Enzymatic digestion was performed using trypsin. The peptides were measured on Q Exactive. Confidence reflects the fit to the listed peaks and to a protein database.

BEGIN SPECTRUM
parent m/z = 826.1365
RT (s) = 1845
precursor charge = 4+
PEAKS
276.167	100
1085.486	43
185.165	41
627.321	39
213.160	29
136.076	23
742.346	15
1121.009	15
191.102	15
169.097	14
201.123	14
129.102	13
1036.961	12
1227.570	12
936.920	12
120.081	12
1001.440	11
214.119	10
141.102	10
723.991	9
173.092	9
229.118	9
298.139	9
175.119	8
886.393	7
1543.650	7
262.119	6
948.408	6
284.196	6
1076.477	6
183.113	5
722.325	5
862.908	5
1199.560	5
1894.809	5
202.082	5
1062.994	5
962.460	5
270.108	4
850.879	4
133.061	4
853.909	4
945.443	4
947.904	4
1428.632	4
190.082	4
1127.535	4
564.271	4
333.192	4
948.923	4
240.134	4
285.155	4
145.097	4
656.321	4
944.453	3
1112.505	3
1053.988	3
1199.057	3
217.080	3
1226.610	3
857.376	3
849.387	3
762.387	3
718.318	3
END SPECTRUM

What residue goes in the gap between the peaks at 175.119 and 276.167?
A residue mass of 101.048, that of threonine (T), matches the observed gap of 101.048.

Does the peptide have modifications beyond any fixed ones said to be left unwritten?
Modifications to report: none.

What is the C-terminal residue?
Arginine, written R.

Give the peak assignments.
{"imm. F": 120.08, "internal AP-CO": 141.10, "internal AT-CO": 145.10, "internal AP": 169.10, "internal AT": 173.09, "y(1)": 175.12, "a(2)": 185.17, "internal SN": 202.08, "b(2)": 213.16, "internal GGV": 214.12, "internal APA": 240.13, "internal NF": 262.12, "y(2)": 276.17, "b(3)": 284.20, "internal GGVA": 285.16, "internal PAE": 298.14, "y(5)": 627.32, "y(12) 2+": 722.33, "y(19) 3+": 723.99, "y(6)": 742.35, "y(14) 2+": 850.88, "y(7)": 857.38, "y(15) 2+": 886.39, "y(16) 2+": 936.92, "b(10)-H2O": 944.45, "b(10)-NH3": 945.44, "b(10)": 962.46, "y(17) 2+": 1001.44, "y(18) 2+": 1036.96, "y(19)-H2O 2+": 1076.48, "y(19) 2+": 1085.49, "y(20)-NH3 2+": 1112.51, "y(20) 2+": 1121.01, "y(22) 2+": 1199.06, "y(22) 2+ 13C": 1199.56, "y(23) 2+": 1227.57}

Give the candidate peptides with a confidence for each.
LVATDSNFGGVAPAETAQETRAEEDDHVDTR
Match confidence: 0.99

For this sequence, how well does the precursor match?
Against the calculated m/z of 826.1355, the error is +1.2 ppm.

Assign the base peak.
m/z 276.167: y(2), the last 2 residues (TR), charge 1+.